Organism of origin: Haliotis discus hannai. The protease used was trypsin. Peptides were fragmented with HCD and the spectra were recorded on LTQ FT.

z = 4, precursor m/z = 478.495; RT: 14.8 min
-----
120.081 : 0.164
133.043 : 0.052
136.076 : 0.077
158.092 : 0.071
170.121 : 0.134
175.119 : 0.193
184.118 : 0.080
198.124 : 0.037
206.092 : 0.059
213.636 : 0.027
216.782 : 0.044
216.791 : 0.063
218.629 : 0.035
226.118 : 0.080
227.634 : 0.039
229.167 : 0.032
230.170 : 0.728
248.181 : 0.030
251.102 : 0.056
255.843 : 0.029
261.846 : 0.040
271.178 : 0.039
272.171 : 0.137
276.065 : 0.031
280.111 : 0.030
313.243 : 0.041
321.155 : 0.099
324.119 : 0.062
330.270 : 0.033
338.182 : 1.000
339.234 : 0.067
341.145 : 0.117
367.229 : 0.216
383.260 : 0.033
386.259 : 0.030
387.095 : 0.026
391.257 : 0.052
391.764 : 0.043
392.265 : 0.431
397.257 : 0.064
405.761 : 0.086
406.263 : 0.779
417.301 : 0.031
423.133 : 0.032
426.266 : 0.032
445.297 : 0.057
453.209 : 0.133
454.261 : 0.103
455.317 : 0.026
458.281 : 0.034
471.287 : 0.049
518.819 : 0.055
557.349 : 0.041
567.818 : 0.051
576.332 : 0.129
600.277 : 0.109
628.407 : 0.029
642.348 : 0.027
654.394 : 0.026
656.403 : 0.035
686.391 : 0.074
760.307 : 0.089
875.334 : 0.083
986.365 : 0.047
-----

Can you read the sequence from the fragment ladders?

The precursor at m/z 478.495, charge 4+, has a neutral mass of 1909.951 Da.

y-ion ladder, read starting at the C-terminus, from H2O plus a proton (19.018):
y1 175.119: +156.101 = R
y2 338.182: +163.063 = Y
y3 453.209: +115.027 = D
y4 600.277: +147.068 = F
y5 760.307: +160.030 = C(+57.02)
y6 875.334: +115.027 = D
Step from the final y ion to the whole peptide (MH+): 1035.62 = residues not identified by this step

The b series goes from the N-terminus, and its starting value is a proton (1.007):
b1 367.229: +366.222 = H with the terminal +229.16
b2 454.261: +87.032 = S

b 454.261 plus y 875.334 differs from the neutral mass plus two protons by 582.37 = residues not identified by this step

Together the steps give [TMT6plex]-HS[582.37 Da]DC[Carbamidomethyl]FDYR, with each open stretch written as its mass.

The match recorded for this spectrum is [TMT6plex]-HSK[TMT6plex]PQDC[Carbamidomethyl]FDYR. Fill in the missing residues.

582.37: K[TMT6plex]PQ, 582.369 by calculation
The whole peptide comes to 1909.951 Da, against 1909.951 measured.

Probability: 0.99
Assignments:
120.081 → imm F
133.043 → imm C(cam)
136.076 → imm Y
158.092 → y1-NH3
175.119 → y1
184.118 → b1(2+)
198.124 → int PQ-CO
218.629 → b2-H2O(2+)
226.118 → int PQ
227.634 → b2(2+)
230.170 → tag ion
271.178 → b3(3+)
276.065 → int DC[Carbamidomethyl]
321.155 → y2-NH3
338.182 → y2
339.234 → a1
341.145 → int PQD
367.229 → b1
397.257 → b3-H2O(2+)
406.263 → b3(2+)
417.301 → int SK[TMT6plex]-CO
423.133 → int DC[Carbamidomethyl]F
426.266 → a2
445.297 → int SK[TMT6plex]
453.209 → y3
454.261 → b2
455.317 → int K[TMT6plex]P
518.819 → b5(2+)
567.818 → b6-NH3(2+)
576.332 → b6(2+)
600.277 → y4
760.307 → y5
875.334 → y6
986.365 → y7-NH3